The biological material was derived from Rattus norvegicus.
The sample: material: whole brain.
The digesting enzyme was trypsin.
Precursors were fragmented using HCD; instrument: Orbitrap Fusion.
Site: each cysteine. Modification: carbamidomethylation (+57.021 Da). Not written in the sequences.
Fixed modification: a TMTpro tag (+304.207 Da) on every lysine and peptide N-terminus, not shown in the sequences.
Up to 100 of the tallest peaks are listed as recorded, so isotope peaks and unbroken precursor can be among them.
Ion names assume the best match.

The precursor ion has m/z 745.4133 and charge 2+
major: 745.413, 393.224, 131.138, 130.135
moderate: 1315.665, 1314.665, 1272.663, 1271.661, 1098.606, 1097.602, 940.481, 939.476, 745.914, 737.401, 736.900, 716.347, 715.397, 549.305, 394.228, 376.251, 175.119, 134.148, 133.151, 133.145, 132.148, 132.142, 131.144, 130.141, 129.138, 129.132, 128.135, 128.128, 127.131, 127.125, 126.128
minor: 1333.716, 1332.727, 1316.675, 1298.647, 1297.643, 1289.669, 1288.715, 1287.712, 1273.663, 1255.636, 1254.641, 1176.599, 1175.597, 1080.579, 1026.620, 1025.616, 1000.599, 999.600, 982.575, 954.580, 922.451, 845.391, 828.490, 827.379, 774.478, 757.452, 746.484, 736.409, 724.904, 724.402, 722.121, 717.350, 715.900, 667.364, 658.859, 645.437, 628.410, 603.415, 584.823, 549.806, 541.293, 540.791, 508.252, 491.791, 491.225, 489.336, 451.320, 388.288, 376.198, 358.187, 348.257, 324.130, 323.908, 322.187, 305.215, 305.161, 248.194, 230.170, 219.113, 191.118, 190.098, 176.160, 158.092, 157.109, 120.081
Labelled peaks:
m/z 175.12: y1
m/z 322.19: y2
m/z 393.22: y3
m/z 508.25: y4
m/z 716.35: y6
m/z 845.39: y7
m/z 376.25: b1
m/z 489.34: b2
m/z 645.44: b3
m/z 774.48: b4
m/z 982.58: b6
m/z 491.79: b6²⁺
m/z 1097.60: b7
m/z 549.31: b7²⁺
m/z 584.82: b8²⁺
m/z 157.11: y1-H2O
m/z 158.09: y1-NH3
m/z 305.16: y2-NH3
m/z 376.20: y3-NH3
m/z 491.23: y4-NH3
m/z 827.38: y7-H2O
m/z 628.41: b3-NH3
m/z 757.45: b4-NH3
m/z 828.49: b5-NH3
m/z 1080.58: b7-NH3
m/z 540.79: b7-NH3²⁺
m/z 348.26: a1
m/z 746.48: a4
m/z 954.58: a6
m/z 736.41: prec-H2O²⁺
m/z 736.90: prec-NH3²⁺
m/z 745.41: prec²⁺
m/z 191.12: internal-AF-CO
m/z 219.11: internal-AF
m/z 324.13: internal-AHD
m/z 120.08: F immonium
m/z 305.22: whole tag
m/z 126.13: reporter
m/z 127.13: reporter
m/z 127.13: reporter
m/z 128.13: reporter
m/z 128.14: reporter
m/z 129.13: reporter
m/z 129.14: reporter
m/z 130.14: reporter
m/z 130.14: reporter
m/z 131.14: reporter
m/z 131.14: reporter
m/z 132.14: reporter
m/z 132.15: reporter
m/z 133.15: reporter
m/z 133.15: reporter
m/z 134.15: reporter
m/z 394.23: y3 iso1
m/z 541.29: b7-NH3²⁺ iso1
m/z 549.81: b7²⁺ iso1
m/z 717.35: y6 iso1
m/z 737.40: prec-NH3²⁺ iso1
m/z 745.91: prec²⁺ iso1
m/z 1098.61: b7 iso1
Peptide candidates:
1. ALREAHDAFR 99%
Mods: only the fixed ones
Formula: C59[13C]7H105N19[15N]2O18
Monoisotopic mass: 1488.8122 Da
Mass error: -0.1 ppm
Cleavages seen: 8 of 9
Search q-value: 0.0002
Stretches of unproven order: A5-H6